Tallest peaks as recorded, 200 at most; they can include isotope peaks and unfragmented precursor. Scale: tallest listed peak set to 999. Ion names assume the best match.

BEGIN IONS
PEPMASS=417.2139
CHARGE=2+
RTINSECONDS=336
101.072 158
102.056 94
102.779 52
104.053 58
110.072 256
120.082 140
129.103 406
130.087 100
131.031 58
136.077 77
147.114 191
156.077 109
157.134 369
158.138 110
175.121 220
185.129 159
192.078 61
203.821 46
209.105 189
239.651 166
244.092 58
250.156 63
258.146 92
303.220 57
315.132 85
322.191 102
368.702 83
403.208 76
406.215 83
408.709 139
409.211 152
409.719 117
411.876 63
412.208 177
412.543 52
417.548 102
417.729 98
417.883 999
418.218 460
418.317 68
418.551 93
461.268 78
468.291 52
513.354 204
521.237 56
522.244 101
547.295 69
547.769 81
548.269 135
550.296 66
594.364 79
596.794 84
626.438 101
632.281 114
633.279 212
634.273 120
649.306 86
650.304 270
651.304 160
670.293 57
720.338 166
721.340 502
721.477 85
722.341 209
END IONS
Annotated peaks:
147.114 → y1
406.215 → y3
521.237 → y4
649.306 → y5
720.338 → y6
185.129 → b2
129.103 → y1-H2O
130.087 → y1-NH3
258.146 → y2-NH3
632.281 → y5-NH3
670.293 → b6-NH3
157.134 → a2
408.709 → parent-NH3²⁺
315.132 → int AQD
101.072 → imm Q
104.053 → imm M
158.138 → a2+i
Sequences that fit:
* LAQDMQK | 99%
Molecular formula: C34H60N10O12S
Monoisotopic mass: 832.4113 Da
Cleavages seen: 5 of 6
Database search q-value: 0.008
Species: Acididesulfobacillus acetoxydans
Precursor neutral mass: 832.413 Da

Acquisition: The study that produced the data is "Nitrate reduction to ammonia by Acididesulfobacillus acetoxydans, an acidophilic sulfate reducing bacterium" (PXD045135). The material is from Acididesulfobacillus acetoxydans. Experimental condition: strain: DSM 29876; material: cells; medium: anoxic basal medium with glycerol and yeast extract; time: mid-exponential phase; treatment: sulfate as electron acceptor (20 mM sulfate). Proteolytic enzyme: trypsin. Recorded with HCD fragmentation (instrument: Orbitrap Exploris 480).